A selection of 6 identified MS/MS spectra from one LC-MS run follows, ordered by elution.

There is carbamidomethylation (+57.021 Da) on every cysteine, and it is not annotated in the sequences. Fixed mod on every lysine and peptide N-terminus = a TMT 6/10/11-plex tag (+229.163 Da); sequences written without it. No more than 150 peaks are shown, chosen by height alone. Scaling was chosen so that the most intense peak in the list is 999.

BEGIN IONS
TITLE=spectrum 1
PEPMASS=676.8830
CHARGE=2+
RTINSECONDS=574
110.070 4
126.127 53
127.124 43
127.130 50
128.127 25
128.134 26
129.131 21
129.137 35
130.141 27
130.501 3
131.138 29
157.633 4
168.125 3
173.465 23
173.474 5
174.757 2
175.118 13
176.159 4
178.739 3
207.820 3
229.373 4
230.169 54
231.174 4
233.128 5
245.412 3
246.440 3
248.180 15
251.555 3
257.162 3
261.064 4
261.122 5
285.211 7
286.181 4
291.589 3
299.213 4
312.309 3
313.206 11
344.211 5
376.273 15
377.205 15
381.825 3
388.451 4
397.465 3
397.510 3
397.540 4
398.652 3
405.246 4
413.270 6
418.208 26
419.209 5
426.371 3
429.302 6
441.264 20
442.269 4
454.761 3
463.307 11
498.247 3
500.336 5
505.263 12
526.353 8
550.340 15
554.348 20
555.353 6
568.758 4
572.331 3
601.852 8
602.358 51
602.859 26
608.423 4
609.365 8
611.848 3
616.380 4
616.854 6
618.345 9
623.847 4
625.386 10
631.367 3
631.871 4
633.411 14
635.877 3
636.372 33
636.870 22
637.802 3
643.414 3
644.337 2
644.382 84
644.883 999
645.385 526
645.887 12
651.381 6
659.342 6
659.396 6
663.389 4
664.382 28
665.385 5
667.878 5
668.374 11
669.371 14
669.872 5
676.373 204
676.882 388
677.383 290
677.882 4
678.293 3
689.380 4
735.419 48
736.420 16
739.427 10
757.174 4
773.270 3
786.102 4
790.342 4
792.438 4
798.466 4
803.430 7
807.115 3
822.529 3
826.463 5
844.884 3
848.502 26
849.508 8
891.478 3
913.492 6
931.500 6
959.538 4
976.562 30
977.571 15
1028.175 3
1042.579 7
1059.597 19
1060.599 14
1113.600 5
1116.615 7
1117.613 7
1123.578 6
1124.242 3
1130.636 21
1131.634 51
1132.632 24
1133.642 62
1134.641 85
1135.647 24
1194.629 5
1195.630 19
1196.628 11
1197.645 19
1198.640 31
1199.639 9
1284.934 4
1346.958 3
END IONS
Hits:
#1 M(ox)QIANSSK - highly likely
Intensity explained: 70% | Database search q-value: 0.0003 | Taxon: Chaetomium thermophilum | Neutral mass: 1351.751 Da | Stretches of unproven order: none
Ions assigned:
126.13 → reporter ion
127.12 → reporter ion
127.13 → reporter ion
128.13 → reporter ion
128.13 → reporter ion
129.13 → reporter ion
129.14 → reporter ion
130.14 → reporter ion
131.14 → reporter ion
230.17 → tag ion
231.17 → tag ion isotope
376.27 → y1+
377.21 → b1+
441.26 → b2-CH4SO+
442.27 → b2-CH4SO+ isotope
463.31 → y2+
505.26 → b2+
550.34 → y3+
554.35 → b3-CH4SO+
555.35 → b3-CH4SO+ isotope
618.35 → b3+
625.39 → b4-CH4SO+
644.88 → p-CH4SO++
645.39 → p-CH4SO++ isotope
645.89 → p-CH4SO++ 2nd isotope
664.38 → y4+
665.39 → y4+ isotope
667.88 → p-H2O++
668.37 → p-NH3++
676.88 → p++
677.38 → p++ isotope
677.88 → p++ 2nd isotope
689.38 → b4+
735.42 → y5+
736.42 → y5+ isotope
739.43 → b5-CH4SO+
803.43 → b5+
826.46 → b6-CH4SO+
848.50 → y6+
849.51 → y6+ isotope
913.49 → b7-CH4SO+
959.54 → y7-NH3+
976.56 → y7+
977.57 → y7+ isotope

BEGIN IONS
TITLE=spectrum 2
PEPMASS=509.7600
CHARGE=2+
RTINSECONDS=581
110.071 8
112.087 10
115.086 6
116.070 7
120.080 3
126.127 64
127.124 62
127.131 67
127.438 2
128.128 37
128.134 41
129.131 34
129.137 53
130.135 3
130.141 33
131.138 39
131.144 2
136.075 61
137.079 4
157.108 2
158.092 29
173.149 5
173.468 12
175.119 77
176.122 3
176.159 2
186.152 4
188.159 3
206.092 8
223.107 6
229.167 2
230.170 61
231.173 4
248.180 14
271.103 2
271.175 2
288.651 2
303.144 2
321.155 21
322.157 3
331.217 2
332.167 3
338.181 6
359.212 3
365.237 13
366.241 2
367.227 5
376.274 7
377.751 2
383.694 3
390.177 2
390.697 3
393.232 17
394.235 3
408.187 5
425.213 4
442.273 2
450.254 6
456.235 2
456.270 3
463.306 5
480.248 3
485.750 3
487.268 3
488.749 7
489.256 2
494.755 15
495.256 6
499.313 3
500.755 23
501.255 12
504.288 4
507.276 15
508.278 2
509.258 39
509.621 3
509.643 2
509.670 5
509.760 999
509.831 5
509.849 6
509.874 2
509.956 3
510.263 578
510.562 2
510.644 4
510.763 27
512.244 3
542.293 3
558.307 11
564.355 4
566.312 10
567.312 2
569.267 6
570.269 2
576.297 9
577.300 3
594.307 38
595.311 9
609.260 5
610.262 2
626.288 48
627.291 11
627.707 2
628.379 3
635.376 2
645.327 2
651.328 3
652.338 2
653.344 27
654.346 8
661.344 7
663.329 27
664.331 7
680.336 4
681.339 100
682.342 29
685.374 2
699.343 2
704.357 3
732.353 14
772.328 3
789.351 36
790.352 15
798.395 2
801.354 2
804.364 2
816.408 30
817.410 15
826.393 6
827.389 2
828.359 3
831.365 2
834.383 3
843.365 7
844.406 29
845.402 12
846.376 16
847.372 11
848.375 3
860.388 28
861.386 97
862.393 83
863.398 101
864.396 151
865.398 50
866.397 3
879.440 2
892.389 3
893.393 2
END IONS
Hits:
#1 YGGSSYR - almost certain
Intensity explained: 59% | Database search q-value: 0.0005 | Taxon: Chaetomium thermophilum | Neutral mass: 1017.505 Da | Stretches of unproven order: none
Ions assigned:
112.09 → immonium R-NH3
126.13 → reporter ion
127.12 → reporter ion
127.13 → reporter ion
128.13 → reporter ion
128.13 → reporter ion
129.13 → reporter ion
129.14 → reporter ion
130.14 → reporter ion
130.14 → reporter ion
131.14 → reporter ion
131.14 → reporter ion
136.08 → immonium Y
137.08 → immonium Y isotope
157.11 → y1-H2O+
158.09 → y1-NH3+
175.12 → y1+
176.12 → y1+ isotope
230.17 → tag ion
231.17 → tag ion isotope
321.16 → y2-NH3+
322.16 → y2-NH3+ isotope
338.18 → y2+
365.24 → a1+
366.24 → a1+ isotope
393.23 → b1+
394.24 → b1+ isotope
408.19 → y3-NH3+
425.21 → y3+
450.25 → b2+
500.76 → p-H2O++
501.26 → p-H2O++ isotope
507.28 → b3+
508.28 → b3+ isotope
509.76 → p++
512.24 → y4+
566.31 → a4+
567.31 → a4+ isotope
569.27 → y5+
570.27 → y5+ isotope
576.30 → b4-H2O+
577.30 → b4-H2O+ isotope
594.31 → b4+
595.31 → b4+ isotope
609.26 → y6-NH3+
610.26 → y6-NH3+ isotope
626.29 → y6+
627.29 → y6+ isotope
653.34 → a5+
654.35 → a5+ isotope
663.33 → b5-H2O+
664.33 → b5-H2O+ isotope
681.34 → b5+
682.34 → b5+ isotope
816.41 → a6+
817.41 → a6+ isotope
826.39 → b6-H2O+
827.39 → b6-H2O+ isotope
844.41 → b6+
845.40 → b6+ isotope

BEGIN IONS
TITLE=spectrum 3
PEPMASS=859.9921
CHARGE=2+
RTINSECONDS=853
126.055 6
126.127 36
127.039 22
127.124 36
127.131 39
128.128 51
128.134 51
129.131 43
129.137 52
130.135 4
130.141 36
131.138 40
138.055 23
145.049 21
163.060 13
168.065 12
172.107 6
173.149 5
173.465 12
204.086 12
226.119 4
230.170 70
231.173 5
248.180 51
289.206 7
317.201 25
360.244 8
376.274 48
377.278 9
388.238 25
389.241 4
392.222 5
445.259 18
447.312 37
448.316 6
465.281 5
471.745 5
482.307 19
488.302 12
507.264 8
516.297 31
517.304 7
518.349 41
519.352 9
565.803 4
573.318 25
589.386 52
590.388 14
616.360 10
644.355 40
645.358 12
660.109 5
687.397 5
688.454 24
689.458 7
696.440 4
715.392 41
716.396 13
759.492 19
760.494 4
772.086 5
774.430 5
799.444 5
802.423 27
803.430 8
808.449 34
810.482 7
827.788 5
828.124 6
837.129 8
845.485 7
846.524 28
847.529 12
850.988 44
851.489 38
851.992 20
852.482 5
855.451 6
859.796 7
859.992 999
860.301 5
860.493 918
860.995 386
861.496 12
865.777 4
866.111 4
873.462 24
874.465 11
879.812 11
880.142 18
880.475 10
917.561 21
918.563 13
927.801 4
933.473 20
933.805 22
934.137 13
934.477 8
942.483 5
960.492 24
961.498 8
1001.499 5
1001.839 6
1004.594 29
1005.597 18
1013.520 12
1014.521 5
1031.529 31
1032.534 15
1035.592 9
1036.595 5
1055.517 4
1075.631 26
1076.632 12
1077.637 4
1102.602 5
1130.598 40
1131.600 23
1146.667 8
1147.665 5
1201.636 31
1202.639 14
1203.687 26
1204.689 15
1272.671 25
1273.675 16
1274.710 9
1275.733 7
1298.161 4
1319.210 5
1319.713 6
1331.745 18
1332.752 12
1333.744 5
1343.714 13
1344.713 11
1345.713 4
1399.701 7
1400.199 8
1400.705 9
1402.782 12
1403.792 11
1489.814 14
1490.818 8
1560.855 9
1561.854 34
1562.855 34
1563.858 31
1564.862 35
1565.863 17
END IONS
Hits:
#1 SAGAGAASASAVAAAK - almost certain
Intensity explained: 85% | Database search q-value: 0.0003 | Taxon: Chaetomium thermophilum | Neutral mass: 1717.970 Da | Stretches of unproven order: none
Ions assigned:
126.13 → reporter ion
127.12 → reporter ion
127.13 → reporter ion
128.13 → reporter ion
128.13 → reporter ion
129.13 → reporter ion
129.14 → reporter ion
130.14 → reporter ion
130.14 → reporter ion
131.14 → reporter ion
230.17 → tag ion
231.17 → tag ion isotope
289.21 → a1+
317.20 → b1+
360.24 → a2+
376.27 → y1+
377.28 → y1+ isotope
388.24 → b2+
389.24 → b2+ isotope
445.26 → b3+
447.31 → y2+
448.32 → y2+ isotope
488.30 → a4+
516.30 → b4+
517.30 → b4+ isotope
518.35 → y3+
519.35 → y3+ isotope
573.32 → b5+
589.39 → y4+
590.39 → y4+ isotope
616.36 → a6+
644.36 → b6+
645.36 → b6+ isotope
687.40 → a7+
688.45 → y5+
689.46 → y5+ isotope
715.39 → b7+
716.40 → b7+ isotope
759.49 → y6+
760.49 → y6+ isotope
774.43 → a8+
802.42 → b8+
803.43 → b8+ isotope
846.52 → y7+
847.53 → y7+ isotope
850.99 → p-H2O++
851.49 → p-H2O++ isotope
851.99 → p-H2O++ 2nd isotope
855.45 → b9-H2O+
859.99 → p++
860.49 → p++ isotope
861.00 → p++ 2nd isotope
861.50 → p++ 3rd isotope
873.46 → b9+
874.47 → b9+ isotope
917.56 → y8+
918.56 → y8+ isotope
942.48 → b10-H2O+
960.49 → b10+
961.50 → b10+ isotope
1004.59 → y9+
1005.60 → y9+ isotope
1013.52 → b11-H2O+
1014.52 → b11-H2O+ isotope
1031.53 → b11+
1032.53 → b11+ isotope
1075.63 → y10+
1076.63 → y10+ isotope
1077.64 → y10+ 2nd isotope
1102.60 → a12+
1130.60 → b12+
1131.60 → b12+ isotope
1146.67 → y11+
1147.67 → y11+ isotope
1201.64 → b13+
1202.64 → b13+ isotope
1203.69 → y12+
1204.69 → y12+ isotope
1272.67 → b14+
1273.68 → b14+ isotope
1331.75 → y14+
1332.75 → y14+ isotope
1343.71 → b15+
1344.71 → b15+ isotope
1345.71 → b15+ 2nd isotope
1402.78 → y15+
1403.79 → y15+ isotope

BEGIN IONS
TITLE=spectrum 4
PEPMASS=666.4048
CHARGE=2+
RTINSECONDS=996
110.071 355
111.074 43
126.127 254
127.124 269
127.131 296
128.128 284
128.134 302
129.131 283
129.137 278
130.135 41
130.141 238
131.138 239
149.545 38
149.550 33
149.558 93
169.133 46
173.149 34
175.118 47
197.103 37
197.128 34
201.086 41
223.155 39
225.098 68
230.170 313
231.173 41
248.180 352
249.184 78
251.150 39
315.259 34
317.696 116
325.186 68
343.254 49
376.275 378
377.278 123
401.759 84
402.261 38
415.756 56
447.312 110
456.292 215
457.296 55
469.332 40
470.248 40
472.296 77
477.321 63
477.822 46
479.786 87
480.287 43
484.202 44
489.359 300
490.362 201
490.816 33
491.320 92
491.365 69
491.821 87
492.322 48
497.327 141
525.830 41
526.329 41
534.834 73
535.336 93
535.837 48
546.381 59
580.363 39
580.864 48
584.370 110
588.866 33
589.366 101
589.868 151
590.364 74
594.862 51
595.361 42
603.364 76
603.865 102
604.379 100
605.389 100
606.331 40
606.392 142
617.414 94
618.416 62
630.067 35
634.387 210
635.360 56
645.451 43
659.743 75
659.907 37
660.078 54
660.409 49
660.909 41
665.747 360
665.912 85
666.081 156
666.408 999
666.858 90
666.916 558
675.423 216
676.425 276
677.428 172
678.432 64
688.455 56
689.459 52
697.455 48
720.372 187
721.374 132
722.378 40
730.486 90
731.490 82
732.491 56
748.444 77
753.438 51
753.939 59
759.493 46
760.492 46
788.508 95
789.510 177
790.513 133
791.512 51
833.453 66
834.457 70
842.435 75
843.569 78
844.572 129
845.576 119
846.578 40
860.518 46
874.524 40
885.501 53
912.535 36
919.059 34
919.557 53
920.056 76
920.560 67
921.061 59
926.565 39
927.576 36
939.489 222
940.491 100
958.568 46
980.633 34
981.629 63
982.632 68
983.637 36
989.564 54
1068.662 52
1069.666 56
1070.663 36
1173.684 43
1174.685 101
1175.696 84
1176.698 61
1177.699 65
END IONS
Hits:
#1 IEYIHAK - almost certain
Intensity explained: 34% | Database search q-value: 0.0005 | Taxon: Chaetomium thermophilum | Neutral mass: 1330.795 Da | Stretches of unproven order: none
Ions assigned:
110.07 → immonium H
111.07 → immonium H isotope
126.13 → reporter ion
127.12 → reporter ion
127.13 → reporter ion
128.13 → reporter ion
128.13 → reporter ion
129.13 → reporter ion
129.14 → reporter ion
130.14 → reporter ion
130.14 → reporter ion
131.14 → reporter ion
230.17 → tag ion
231.17 → tag ion isotope
315.26 → a1+
343.25 → b1+
376.28 → y1+
377.28 → y1+ isotope
447.31 → y2+
472.30 → b2+
584.37 → y3+
635.36 → b3+
666.41 → p++
697.46 → y4+
748.44 → b4+
860.52 → y5+
885.50 → b5+
989.56 → y6+
Apparently also in the isolation window: GPLHPVQVPPSSDPIAR (3+), giving y1+ 175.12, y4+ 456.29, b3+ 497.33, b4+ 634.39, y8+ 842.44, y9+ 939.49, b7+ 958.57

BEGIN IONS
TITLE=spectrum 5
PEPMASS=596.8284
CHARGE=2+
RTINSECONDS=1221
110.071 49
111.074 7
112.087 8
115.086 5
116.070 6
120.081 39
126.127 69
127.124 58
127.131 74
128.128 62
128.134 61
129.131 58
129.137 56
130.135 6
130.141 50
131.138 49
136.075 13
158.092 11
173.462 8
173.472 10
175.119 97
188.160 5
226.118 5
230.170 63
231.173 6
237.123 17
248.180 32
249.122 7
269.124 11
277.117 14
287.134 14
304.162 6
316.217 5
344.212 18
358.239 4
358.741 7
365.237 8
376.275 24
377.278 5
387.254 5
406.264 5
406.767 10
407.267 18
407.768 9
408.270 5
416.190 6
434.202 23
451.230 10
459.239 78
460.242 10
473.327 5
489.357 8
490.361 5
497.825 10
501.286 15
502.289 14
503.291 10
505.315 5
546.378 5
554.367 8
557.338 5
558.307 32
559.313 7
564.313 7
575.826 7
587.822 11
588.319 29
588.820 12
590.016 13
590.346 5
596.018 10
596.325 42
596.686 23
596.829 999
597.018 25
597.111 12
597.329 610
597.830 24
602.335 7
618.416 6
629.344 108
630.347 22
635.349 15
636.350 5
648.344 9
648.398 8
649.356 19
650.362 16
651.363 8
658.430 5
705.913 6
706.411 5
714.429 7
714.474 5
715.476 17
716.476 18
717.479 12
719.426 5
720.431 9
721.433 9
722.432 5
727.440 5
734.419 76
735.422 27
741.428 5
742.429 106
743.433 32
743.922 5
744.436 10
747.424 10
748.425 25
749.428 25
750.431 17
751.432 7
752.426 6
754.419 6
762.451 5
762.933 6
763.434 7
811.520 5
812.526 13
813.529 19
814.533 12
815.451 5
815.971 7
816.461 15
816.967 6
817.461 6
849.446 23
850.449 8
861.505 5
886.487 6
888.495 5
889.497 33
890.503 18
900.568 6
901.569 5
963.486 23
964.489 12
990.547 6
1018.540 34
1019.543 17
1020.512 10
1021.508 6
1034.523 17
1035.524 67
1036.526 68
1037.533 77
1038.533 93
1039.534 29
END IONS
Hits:
#1 NDVAIFER - almost certain
Intensity explained: 71% | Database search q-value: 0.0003 | Taxon: Chaetomium thermophilum | Neutral mass: 1191.642 Da | Stretches of unproven order: none
Ions assigned:
112.09 → immonium R-NH3
120.08 → immonium F
126.13 → reporter ion
127.12 → reporter ion
127.13 → reporter ion
128.13 → reporter ion
128.13 → reporter ion
129.13 → reporter ion
129.14 → reporter ion
130.14 → reporter ion
130.14 → reporter ion
131.14 → reporter ion
158.09 → y1-NH3+
175.12 → y1+
230.17 → tag ion
231.17 → tag ion isotope
249.12 → internal FE-CO
277.12 → internal FE
287.13 → y2-NH3+
304.16 → y2+
316.22 → a1+
344.21 → b1+
434.20 → y3-NH3+
451.23 → y3+
459.24 → b2+
460.24 → b2+ isotope
558.31 → b3+
559.31 → b3+ isotope
564.31 → y4+
587.82 → p-H2O++
588.32 → p-NH3++
588.82 → p-NH3++ isotope
596.83 → p++
597.33 → p++ isotope
597.83 → p++ 2nd isotope
629.34 → b4+
630.35 → b4+ isotope
635.35 → y5+
636.35 → y5+ isotope
714.43 → a5+
734.42 → y6+
735.42 → y6+ isotope
742.43 → b5+
743.43 → b5+ isotope
744.44 → b5+ 2nd isotope
849.45 → y7+
850.45 → y7+ isotope
861.51 → a6+
889.50 → b6+
990.55 → a7+
1018.54 → b7+
1019.54 → b7+ isotope
Apparently also in the isolation window: HGVTQFYVAPTALR (3+), giving y5+ 557.34, y7+ 727.44, b5+ 752.43, y8+ 890.50

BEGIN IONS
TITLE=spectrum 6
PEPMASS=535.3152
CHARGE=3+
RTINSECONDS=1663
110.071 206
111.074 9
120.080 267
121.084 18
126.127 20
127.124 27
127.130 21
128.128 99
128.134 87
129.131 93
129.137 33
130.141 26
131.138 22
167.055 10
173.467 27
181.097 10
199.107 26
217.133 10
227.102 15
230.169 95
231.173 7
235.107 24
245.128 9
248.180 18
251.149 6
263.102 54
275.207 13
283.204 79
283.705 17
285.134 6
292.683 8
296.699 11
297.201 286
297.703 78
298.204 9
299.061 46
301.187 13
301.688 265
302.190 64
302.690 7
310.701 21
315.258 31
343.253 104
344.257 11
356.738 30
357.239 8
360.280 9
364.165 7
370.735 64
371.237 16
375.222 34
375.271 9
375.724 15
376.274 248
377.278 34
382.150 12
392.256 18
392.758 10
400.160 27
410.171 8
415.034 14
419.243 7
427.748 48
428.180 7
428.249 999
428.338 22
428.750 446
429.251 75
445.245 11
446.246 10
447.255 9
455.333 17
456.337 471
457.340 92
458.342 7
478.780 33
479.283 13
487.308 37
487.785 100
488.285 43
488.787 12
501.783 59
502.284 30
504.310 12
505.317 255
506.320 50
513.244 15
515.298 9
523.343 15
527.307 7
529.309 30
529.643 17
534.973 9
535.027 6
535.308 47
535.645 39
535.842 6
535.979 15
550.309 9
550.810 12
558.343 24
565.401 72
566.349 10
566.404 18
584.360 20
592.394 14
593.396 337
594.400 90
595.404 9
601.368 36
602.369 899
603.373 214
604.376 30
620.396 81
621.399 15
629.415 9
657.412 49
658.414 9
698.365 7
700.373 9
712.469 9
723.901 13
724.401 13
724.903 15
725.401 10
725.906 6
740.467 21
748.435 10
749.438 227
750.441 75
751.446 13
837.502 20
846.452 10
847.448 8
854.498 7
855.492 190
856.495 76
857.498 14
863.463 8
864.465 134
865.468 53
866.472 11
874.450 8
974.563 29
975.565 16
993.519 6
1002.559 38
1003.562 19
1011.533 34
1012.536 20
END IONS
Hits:
#1 ILHFDFPEK - highly likely
Intensity explained: 88% | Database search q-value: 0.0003 | Taxon: Chaetomium thermophilum | Neutral mass: 1602.924 Da | Stretches of unproven order: none
Ions assigned:
110.07 → immonium H
111.07 → immonium H isotope
120.08 → immonium F
121.08 → immonium F isotope
126.13 → reporter ion
127.12 → reporter ion
127.13 → reporter ion
128.13 → reporter ion
128.13 → reporter ion
129.13 → reporter ion
129.14 → reporter ion
130.14 → reporter ion
131.14 → reporter ion
199.11 → internal PE-CO
217.13 → internal FP-CO
227.10 → internal PE
230.17 → tag ion
231.17 → tag ion isotope
235.11 → internal FD-CO
245.13 → internal FP
251.15 → internal LH
263.10 → internal FD
285.13 → internal HF
292.68 → y3-H2O++
297.20 → b3++
297.70 → b3++ isotope
298.20 → b3++ 2nd isotope
301.69 → y3++
302.19 → y3++ isotope
302.69 → y3++ 2nd isotope
315.26 → a1+
343.25 → b1+
344.26 → b1+ isotope
370.74 → b4++
371.24 → b4++ isotope
375.22 → y4++
375.72 → y4++ isotope
376.27 → y1+
377.28 → y1+ isotope
400.16 → internal HFD
410.17 → internal FDF
419.24 → b5-H2O++
428.25 → b5++
428.34 → a2+
428.75 → b5++ isotope
429.25 → b5++ 2nd isotope
456.34 → b2+
457.34 → b2+ isotope
458.34 → b2+ 2nd isotope
487.31 → y2-H2O+
501.78 → b6++
502.28 → b6++ isotope
505.32 → y2+
506.32 → y2+ isotope
513.24 → internal LHFD
529.31 → p-H2O+++
529.64 → p-H2O+++ isotope
535.31 → p+++
535.65 → p+++ isotope
535.98 → p+++ 2nd isotope
550.31 → b7++
550.81 → b7++ isotope
565.40 → a3+
566.40 → a3+ isotope
584.36 → y3-H2O+
593.40 → b3+
594.40 → b3+ isotope
595.40 → b3+ 2nd isotope
602.37 → y3+
603.37 → y3+ isotope
604.38 → y3+ 2nd isotope
712.47 → a4+
740.47 → b4+
749.44 → y4+
750.44 → y4+ isotope
751.45 → y4+ 2nd isotope
846.45 → y5-H2O+
855.49 → b5+
856.50 → b5+ isotope
857.50 → b5+ 2nd isotope
864.47 → y5+
865.47 → y5+ isotope
866.47 → y5+ 2nd isotope
974.56 → a6+
975.57 → a6+ isotope
993.52 → y6-H2O+
1002.56 → b6+
1003.56 → b6+ isotope
1011.53 → y6+
1012.54 → y6+ isotope

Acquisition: The sample derives from Thermochaetoides thermophila. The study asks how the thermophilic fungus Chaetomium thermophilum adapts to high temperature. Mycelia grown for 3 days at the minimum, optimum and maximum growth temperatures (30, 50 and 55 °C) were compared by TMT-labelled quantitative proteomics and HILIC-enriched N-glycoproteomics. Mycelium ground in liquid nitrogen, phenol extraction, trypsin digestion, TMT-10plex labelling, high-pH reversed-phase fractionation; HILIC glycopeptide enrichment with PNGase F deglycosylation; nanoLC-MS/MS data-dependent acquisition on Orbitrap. The sample: strain: CGMCC 3.17990; material: mycelium; medium: CCM medium; time: 3 days growth; temperature: 30, 50 and 55 °C mixed in one TMT set; fraction: 11. Digestion enzyme: trypsin. Fragmentation was carried out by HCD, with Q Exactive Plus as the instrument.